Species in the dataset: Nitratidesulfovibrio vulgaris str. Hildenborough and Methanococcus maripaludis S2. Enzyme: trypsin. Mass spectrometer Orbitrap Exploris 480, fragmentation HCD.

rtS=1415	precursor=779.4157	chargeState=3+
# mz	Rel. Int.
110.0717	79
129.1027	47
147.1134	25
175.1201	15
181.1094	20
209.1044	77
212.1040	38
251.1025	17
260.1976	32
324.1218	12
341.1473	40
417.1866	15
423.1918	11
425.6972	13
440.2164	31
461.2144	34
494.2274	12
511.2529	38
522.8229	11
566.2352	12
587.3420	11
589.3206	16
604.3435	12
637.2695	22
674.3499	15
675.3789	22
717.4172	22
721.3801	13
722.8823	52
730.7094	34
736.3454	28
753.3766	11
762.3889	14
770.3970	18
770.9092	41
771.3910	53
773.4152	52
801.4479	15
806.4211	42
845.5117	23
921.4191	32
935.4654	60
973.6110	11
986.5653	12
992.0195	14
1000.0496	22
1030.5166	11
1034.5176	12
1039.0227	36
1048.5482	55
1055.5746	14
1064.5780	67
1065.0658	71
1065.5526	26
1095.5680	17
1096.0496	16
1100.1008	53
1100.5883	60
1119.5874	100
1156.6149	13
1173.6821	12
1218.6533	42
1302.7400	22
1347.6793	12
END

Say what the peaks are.
147.1134: y1, 260.1976: y2, 589.3206: y5, 717.4172: y6, 845.5117: y7, 973.6110: y8, 522.8229: y9(2+), 1173.6821: y10, 587.3420: y10(2+), 1302.7400: y11, 1000.0496: y18(2+), 1064.5780: y19(2+), 1100.1008: y20(2+), 209.1044: b2, 566.2352: b5, 637.2695: b6, 736.3454: b7, 425.6972: b8(2+), 921.4191: b9, 461.2144: b9(2+), 1034.5176: b10, 1039.0227: b19(2+), 1095.5680: b20(2+), 129.1027: y1-H2O, 1055.5746: y19-H2O(2+), 417.1866: b8-NH3(2+), 1030.5166: b19-NH3(2+), 181.1094: a2, 773.4152: precursor-H2O(3+), 110.0717: immonium H

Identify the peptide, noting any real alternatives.
HAENNAVNAIEEAKKKAEEIK
Probability correct: 99%
Close rivals: none

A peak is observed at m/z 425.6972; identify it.
The peak at m/z 425.6972 comes from b8(2+), that is, the first 8 residues (HAENNAVN), charge 2+.

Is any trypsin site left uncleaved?
The chain stayed uncut after K14, K15 and K16, which makes 3.